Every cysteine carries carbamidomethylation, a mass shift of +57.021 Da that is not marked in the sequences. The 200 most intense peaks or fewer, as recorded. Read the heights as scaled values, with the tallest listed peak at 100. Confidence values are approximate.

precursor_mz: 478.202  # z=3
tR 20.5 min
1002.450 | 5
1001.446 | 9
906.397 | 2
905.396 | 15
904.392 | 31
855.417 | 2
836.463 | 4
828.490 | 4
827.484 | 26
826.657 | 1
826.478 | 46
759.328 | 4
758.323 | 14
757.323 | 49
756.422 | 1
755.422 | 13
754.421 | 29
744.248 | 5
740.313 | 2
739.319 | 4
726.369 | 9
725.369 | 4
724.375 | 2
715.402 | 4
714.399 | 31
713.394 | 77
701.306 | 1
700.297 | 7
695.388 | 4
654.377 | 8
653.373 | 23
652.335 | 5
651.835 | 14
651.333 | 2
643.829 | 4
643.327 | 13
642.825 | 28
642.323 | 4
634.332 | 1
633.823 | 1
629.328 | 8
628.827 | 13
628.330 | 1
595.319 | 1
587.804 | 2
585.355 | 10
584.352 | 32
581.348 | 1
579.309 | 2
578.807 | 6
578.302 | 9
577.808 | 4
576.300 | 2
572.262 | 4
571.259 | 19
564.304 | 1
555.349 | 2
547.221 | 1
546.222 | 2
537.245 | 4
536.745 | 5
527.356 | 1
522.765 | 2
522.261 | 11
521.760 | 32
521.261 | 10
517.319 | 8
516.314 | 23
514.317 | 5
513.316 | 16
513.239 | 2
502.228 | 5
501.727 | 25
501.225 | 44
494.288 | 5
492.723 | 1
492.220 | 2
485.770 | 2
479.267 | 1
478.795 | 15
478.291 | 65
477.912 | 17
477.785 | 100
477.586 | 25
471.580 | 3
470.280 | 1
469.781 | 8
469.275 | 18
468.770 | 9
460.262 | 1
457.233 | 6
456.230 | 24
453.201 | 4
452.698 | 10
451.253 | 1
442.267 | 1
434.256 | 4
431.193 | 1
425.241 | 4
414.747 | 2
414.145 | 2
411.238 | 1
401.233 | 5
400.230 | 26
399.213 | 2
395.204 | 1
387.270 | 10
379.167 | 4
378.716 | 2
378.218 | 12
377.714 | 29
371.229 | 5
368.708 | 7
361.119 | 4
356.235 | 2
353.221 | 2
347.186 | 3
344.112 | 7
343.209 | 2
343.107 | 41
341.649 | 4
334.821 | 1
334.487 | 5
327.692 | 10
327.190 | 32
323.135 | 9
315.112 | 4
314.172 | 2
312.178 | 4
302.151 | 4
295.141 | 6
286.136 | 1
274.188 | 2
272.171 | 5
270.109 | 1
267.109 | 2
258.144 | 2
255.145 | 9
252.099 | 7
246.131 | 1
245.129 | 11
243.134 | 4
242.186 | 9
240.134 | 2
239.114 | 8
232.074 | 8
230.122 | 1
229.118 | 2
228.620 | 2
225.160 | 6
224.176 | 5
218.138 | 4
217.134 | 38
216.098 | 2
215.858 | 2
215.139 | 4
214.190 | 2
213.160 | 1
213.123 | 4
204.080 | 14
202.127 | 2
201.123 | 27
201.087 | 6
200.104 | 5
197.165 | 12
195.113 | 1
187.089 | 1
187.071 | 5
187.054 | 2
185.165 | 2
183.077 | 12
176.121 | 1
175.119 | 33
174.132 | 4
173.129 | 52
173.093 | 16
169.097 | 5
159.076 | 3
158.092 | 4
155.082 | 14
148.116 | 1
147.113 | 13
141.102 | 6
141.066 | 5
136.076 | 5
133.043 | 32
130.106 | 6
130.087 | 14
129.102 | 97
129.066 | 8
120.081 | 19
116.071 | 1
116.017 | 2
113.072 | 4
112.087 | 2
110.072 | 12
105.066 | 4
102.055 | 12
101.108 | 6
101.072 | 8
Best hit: EACAPFGEDGSHR (prob. 99%)
Modified residues: only the fixed ones
Intensity explained: 26%
Backbone bonds with an ion: 11 of 12
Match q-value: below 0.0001
Measured neutral mass: 1431.584 Da
Residues whose order the peaks leave open: E1-A2
Peak annotations: 102.055 = a1, 110.072 = imm(H), 112.087 = imm(R-NH3), 120.081 = imm(F), 133.043 = imm(C(cam)), 158.092 = y1-NH3, 173.093 = a2, 175.119 = y1, 176.121 = y1 13C, 183.077 = b2-H2O, 201.087 = b2, 228.620 = y4²⁺, 286.136 = y5²⁺, 302.151 = PFG internal, 312.178 = y2, 341.649 = y6-H2O²⁺, 343.107 = b3-H2O, 344.112 = b3-H2O 13C, 361.119 = b3, 379.167 = y7²⁺, 399.213 = y3, 414.145 = b4-H2O, 431.193 = PFGE internal, 452.698 = y8²⁺, 453.201 = y8²⁺ 13C, 456.230 = y4, 457.233 = y4 13C, 492.220 = y9-H2O²⁺, 492.723 = y9-H2O²⁺ 13C, 501.225 = y9²⁺, 501.727 = y9²⁺ 13C, 502.228 = y9²⁺ 13C2, 536.745 = y10²⁺, 537.245 = y10²⁺ 13C, 546.222 = PFGED internal, 547.221 = PFGED internal 13C, 571.259 = y5, 572.262 = y5 13C, 700.297 = y6, 701.306 = y6 13C, 739.319 = y7-H2O, 757.323 = y7, 758.323 = y7 13C, 759.328 = y7 13C2, 904.392 = y8, 905.396 = y8 13C, 906.397 = y8 13C2, 1001.446 = y9, 1002.450 = y9 13C
Apparently also in the isolation window: SLTHELVR, 2+, precursor 477.77. Ions: 201.123 = b2, 274.188 = y2, 387.270 = y3, 516.314 = y4, 653.373 = y5, 754.421 = y6

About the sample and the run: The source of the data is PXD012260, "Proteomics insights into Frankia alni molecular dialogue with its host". In terms of species, the sample is from Frankia alni ACN14a. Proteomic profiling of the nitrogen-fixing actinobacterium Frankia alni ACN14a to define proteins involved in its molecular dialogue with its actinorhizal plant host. Protease used: trypsin. The instrument was Q Exactive.